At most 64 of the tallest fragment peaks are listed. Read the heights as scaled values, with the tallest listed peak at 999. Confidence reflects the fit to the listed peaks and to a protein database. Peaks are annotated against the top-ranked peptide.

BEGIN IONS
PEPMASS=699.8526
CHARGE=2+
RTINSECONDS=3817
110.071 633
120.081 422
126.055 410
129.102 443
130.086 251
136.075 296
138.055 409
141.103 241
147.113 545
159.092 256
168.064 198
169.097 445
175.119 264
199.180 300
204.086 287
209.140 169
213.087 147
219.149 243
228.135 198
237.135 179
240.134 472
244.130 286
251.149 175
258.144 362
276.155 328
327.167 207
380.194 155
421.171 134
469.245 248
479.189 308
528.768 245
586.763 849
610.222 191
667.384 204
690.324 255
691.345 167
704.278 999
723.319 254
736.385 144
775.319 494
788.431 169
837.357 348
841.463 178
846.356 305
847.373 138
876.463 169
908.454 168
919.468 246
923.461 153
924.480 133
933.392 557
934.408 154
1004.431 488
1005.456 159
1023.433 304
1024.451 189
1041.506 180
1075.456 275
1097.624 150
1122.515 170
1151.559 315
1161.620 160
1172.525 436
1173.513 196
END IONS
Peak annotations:
m/z 175.119: y1
m/z 421.171: y3
m/z 704.278: y6
m/z 775.319: y7
m/z 846.356: y8
m/z 933.392: y9
m/z 1004.431: y10
m/z 1075.456: y11
m/z 1172.525: y12
m/z 586.763: y12^2+
m/z 199.180: a2
m/z 691.345: parent-NH3^2+
m/z 240.134: internal PAA
m/z 327.167: internal PAAS
Best candidate: LLPAASAAPGEPC[+45.9877]R, 99%
Molecular formula: C59H99N17O18S2; Precursor error: +7.9 ppm; Explained intensity: 32%; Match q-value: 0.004; Source protein: Nibrin (Nbn, Q9JIL9); Position in protein: 4-17

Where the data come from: The sample is from Rattus norvegicus. The study asks how a spontaneous nonsense mutation in the Tuft1 gene, found in the BXH6 recombinant inbred rat strain, affects glucose and lipid metabolism. Liver proteomes of four wild-type and four Tuft1 mutant BXH6 rats were compared by label-free DDA proteomics. Sample details: strain: BXH6 recombinant inbred; material: liver; genotype: wild type. enzyme=trypsin. Recorded with HCD fragmentation (instrument: Orbitrap Exploris 480).